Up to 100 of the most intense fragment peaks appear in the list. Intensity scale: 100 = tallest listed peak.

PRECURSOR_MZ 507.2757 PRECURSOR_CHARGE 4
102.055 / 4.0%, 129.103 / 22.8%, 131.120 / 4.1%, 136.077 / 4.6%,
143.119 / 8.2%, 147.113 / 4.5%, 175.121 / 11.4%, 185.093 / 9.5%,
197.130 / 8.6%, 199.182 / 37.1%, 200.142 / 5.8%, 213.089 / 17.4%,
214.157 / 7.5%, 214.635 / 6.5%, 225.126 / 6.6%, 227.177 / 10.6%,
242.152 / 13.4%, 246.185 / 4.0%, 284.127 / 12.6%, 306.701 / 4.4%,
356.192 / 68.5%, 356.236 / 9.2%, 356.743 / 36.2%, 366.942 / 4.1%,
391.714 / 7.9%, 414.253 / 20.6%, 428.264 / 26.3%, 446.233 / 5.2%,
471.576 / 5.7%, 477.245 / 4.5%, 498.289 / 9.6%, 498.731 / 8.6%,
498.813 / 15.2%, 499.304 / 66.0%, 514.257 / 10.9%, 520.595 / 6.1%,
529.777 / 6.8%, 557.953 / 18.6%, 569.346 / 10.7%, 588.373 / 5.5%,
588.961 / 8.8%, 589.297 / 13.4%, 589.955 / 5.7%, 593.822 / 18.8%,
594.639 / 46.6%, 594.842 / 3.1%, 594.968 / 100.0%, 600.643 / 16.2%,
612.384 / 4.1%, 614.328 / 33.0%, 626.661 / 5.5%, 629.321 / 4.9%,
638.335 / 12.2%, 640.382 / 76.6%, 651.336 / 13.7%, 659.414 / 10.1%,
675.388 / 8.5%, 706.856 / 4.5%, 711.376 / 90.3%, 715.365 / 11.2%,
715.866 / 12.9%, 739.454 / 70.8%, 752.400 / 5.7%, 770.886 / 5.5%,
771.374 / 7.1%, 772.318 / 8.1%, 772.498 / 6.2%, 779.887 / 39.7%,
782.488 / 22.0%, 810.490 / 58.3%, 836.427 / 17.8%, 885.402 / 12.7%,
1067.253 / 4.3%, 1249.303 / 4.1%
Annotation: 175.121 -> y1, 446.233 -> y4, 529.777 -> y9++, 593.822 -> y10++, 651.336 -> y11++, 715.365 -> y12++, 477.245 -> y12+++, 779.887 -> y13++, 836.427 -> y14++, 557.953 -> y14+++, 600.643 -> y15+++, 638.335 -> y16+++, 227.177 -> b2, 706.856 -> y12-NH3++, 770.886 -> y13-H2O++, 771.374 -> y13-NH3++, 199.182 -> a2, 102.055 -> immonium E, 715.866 -> y12++ isotope
Matches:
1) LLQIEQDKQRAEQEAAR: 0.99
Modifications: none | Molecular formula: C84H144N28O30 | Theoretical neutral mass: 2025.0603 Da | Bonds covered: 10 of 16 | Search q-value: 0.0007 | Measured neutral mass: 2025.074 Da
Another precursor seems to contribute: LREVAAVAPDAPVGR, charge 3, m/z 507.62; its peaks: 428.264 -> y4, 499.304 -> y5, 569.346 -> b5, 614.328 -> y6, 640.382 -> b6, 739.454 -> b7, 810.490 -> b8

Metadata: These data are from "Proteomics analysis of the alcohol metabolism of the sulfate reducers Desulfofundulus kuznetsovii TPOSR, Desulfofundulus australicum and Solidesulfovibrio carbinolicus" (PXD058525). Sample details: material: cells; genotype: wild type; treatment: electron donor: ethanol; dose: 20 mM; medium: sulfate basal medium with cobalt and vitamin B12; time: mid-exponential phase. Cleavage enzyme: trypsin. The instrument was Orbitrap Exploris 480, and the fragmentation method was HCD.